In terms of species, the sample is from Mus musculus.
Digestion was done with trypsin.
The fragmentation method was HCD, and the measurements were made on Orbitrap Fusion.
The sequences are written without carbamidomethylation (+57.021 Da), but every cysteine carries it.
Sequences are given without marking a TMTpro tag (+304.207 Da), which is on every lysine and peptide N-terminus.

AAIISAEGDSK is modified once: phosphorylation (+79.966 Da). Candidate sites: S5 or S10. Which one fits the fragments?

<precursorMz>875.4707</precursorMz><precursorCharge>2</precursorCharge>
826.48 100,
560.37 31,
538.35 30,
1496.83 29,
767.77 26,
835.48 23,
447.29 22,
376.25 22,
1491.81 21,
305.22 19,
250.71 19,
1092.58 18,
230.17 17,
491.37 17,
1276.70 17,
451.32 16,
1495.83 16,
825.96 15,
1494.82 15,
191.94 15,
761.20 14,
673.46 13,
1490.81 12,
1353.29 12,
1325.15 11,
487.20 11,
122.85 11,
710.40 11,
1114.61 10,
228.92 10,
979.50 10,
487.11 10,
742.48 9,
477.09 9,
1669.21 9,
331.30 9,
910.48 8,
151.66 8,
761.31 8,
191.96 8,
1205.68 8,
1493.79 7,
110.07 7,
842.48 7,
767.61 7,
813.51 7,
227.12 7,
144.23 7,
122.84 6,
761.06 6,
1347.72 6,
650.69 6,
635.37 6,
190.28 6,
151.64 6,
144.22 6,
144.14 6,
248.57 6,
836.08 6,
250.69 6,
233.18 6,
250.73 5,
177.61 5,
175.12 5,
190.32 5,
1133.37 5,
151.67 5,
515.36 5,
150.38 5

y2 at 538.35, y4 at 710.40 and y6 at 910.48 will fit S5 but will not fit S10. The site is S5: AAIIS(ph)AEGDSK.

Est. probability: 0.99
Ion assignments:
305.22 → intact tag
376.25 → b1
447.29 → b2
451.32 → y1
538.35 → y2
560.37 → b3
635.37 → y3-H2O
673.46 → b4
710.40 → y4
742.48 → b5-H3PO4
813.51 → b6-H3PO4
826.48 → parent-H3PO4++
910.48 → y6
979.50 → y7-H3PO4
1092.58 → y8-H3PO4
1114.61 → b9-H3PO4
1205.68 → y9-H3PO4
1276.70 → y10-H3PO4